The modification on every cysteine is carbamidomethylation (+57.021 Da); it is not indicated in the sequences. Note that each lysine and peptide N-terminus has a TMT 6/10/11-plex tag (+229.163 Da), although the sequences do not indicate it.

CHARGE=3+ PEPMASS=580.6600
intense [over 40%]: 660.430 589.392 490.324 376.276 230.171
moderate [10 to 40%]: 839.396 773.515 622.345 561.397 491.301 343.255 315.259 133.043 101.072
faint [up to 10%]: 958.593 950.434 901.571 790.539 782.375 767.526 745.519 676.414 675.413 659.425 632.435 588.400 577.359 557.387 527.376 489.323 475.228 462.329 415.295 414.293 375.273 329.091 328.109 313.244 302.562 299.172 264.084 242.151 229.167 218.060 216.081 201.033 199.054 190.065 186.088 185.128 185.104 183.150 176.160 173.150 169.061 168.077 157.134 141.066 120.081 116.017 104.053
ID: LFVALQGCMDK, confident, 99%
PTMs: only the fixed ones
Elemental formula: C72[13C]8H132N16[15N]2O20S2
Explained intensity: 87%
Bond coverage: 10 of 10
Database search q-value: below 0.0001
From protein: Very long-chain specific acyl-CoA dehydrogenase, mitochondrial (Acadvl, P50544)
Organism: Mus musculus
Observed mass: 1738.958 Da
Identified fragments: 101.072 -> imm. Q, 104.053 -> imm. M, 120.081 -> imm. F, 133.043 -> imm. C(cam), 157.134 -> int AL-CO, 185.128 -> int AL, 186.088 -> int QG, 190.065 -> int GC-CO, 218.060 -> int GC, 230.171 -> intact tag, 242.151 -> int LQ, 299.172 -> int LQG, 315.259 -> a1, 343.255 -> b1, 376.276 -> y1, 462.329 -> a2, 475.228 -> y6-H2O++, 490.324 -> b2, 491.301 -> y2, 561.397 -> a3, 589.392 -> b3, 622.345 -> y3, 632.435 -> a4, 660.430 -> b4, 745.519 -> a5, 773.515 -> b5, 782.375 -> y4, 839.396 -> y5, 901.571 -> b6, 950.434 -> y6-NH3, 958.593 -> b7

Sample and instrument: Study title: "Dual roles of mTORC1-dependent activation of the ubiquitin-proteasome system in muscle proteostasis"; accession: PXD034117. organism=Mus musculus. Experimental condition: material: skeletal muscle. Enzyme: trypsin. The experiment used Q Exactive HF as its mass spectrometer.